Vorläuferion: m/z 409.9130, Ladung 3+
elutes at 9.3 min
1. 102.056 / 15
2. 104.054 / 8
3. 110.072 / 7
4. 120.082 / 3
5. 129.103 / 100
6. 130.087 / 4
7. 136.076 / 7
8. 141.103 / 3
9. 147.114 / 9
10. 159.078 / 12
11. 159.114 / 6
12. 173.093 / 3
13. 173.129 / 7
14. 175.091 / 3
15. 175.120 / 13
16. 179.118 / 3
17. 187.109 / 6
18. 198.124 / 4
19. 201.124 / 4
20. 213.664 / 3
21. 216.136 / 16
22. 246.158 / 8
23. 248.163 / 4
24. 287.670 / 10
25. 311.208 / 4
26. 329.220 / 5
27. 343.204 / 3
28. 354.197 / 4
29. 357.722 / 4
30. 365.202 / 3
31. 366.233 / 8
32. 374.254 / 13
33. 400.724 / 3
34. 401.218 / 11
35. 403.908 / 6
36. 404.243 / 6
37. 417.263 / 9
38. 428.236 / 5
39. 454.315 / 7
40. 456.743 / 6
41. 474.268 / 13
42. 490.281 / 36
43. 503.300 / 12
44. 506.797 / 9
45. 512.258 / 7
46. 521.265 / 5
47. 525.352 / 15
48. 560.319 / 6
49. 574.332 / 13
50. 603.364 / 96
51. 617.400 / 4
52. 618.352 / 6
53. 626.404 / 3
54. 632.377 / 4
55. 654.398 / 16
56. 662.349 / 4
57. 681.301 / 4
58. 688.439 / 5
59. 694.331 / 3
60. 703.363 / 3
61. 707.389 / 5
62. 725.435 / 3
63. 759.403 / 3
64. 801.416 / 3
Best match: IRALAEAEKAR
Est. probability: 99%
Alternative assignments: none close
Formula: C52H94N18O16
Calculated monoisotopic mass: 1226.7095 Da
Precursor mass error: +6.2 ppm
Explained intensity: 23%
Bonds covered: 7 of 10
Organism: Acididesulfobacillus acetoxydans
Annotation:
| m/z | ion |
|---|---|
| 102.056 | imm E |
| 175.120 | y1 |
| 179.118 | y3-NH3(2+) |
| 246.158 | y2 |
| 287.670 | y5(2+) |
| 374.254 | y3 |
| 403.908 | precursor-H2O(3+) |
| 404.243 | precursor-NH3(3+) |
| 454.315 | b4 |
| 503.300 | y4 |
| 525.352 | b5 |
| 574.332 | y5 |
| 626.404 | a6 |
| 654.398 | b6 |
| 703.363 | y6 |
| 725.435 | b7 |

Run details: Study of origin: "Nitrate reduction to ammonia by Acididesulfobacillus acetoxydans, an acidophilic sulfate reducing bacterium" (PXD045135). Sample from Acididesulfobacillus acetoxydans. Sample conditions: strain: DSM 29876; material: cells; medium: anoxic basal medium with glycerol and yeast extract; time: mid-exponential phase; treatment: sulfate as electron acceptor (20 mM sulfate). The enzyme used for digestion was trypsin. How were the spectra acquired? On Orbitrap Exploris 480, using HCD.